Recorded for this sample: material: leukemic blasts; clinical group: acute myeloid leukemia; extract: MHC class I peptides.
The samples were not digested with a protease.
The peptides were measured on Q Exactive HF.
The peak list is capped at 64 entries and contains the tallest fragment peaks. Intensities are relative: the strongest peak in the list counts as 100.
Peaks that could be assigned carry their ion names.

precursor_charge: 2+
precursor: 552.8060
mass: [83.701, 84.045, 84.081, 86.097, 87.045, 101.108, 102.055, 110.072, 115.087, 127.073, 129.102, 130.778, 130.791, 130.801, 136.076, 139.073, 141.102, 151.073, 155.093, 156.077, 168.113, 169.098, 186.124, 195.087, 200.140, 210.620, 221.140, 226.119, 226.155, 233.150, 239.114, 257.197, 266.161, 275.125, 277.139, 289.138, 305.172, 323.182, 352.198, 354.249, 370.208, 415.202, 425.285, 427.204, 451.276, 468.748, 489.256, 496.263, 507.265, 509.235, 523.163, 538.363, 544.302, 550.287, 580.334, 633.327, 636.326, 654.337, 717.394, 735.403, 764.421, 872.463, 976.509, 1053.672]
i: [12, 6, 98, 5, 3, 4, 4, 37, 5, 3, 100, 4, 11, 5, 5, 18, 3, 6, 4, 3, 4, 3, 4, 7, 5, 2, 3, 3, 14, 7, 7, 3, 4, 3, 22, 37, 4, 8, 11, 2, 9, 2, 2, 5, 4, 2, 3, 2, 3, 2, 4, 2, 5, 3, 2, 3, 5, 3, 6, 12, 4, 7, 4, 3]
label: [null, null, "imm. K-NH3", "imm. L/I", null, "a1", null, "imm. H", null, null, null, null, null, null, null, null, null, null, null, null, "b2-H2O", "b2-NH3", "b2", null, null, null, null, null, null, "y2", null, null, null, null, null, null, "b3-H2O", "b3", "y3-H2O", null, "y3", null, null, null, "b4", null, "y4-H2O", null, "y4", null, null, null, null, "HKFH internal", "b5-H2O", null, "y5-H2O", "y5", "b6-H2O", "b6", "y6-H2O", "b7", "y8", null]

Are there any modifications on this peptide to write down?
The answer is no.

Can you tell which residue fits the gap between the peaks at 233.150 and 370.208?
The peaks are 137.058 apart, matching histidine (H) with residue mass 137.059.

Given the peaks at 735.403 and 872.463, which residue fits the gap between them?
Difference 137.060, in line with histidine (H) (residue mass 137.059).

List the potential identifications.
KGHKFHHTI (99%)